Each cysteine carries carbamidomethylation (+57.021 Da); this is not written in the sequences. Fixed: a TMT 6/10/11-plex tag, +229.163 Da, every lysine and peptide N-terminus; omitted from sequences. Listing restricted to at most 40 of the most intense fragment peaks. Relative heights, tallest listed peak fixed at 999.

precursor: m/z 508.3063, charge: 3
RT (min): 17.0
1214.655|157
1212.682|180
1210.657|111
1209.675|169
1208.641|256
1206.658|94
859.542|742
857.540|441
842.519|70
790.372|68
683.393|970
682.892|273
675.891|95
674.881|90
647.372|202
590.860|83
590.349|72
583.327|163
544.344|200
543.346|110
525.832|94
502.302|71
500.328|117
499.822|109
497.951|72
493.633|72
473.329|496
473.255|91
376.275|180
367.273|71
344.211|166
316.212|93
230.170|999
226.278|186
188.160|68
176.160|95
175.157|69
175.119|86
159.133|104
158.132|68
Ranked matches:
- NESTEKK [high, 90%]
PTMs: only the fixed ones | Elemental formula: C57[13C]12H118N13[15N]3O21 | Theoretical neutral mass: 1521.8971 Da | Error: -0.0 ppm | Matched intensity: 23% | Backbone bonds with an ion: 4 of 6 | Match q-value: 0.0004
Fragment ions: 230.170 intact tag; 344.211 b1; 367.273 y2++; 376.275 y1; 473.255 b2; 502.302 precursor-H2O+++; 525.832 y5++; 590.349 y6++; 790.372 b5

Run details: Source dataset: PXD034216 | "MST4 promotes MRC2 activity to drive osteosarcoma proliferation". The sample was taken from Homo sapiens. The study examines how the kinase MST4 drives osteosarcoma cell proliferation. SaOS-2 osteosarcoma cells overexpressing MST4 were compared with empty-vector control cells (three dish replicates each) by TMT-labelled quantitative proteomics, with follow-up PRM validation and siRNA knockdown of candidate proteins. Conditions of this sample: strain: SaOS-2; material: osteosarcoma cells; tmt mix: MST4 overexpression and empty vector control, three replicates each. The digesting enzyme was trypsin. The fragmentation method was HCD, and the measurements were made on Orbitrap Fusion.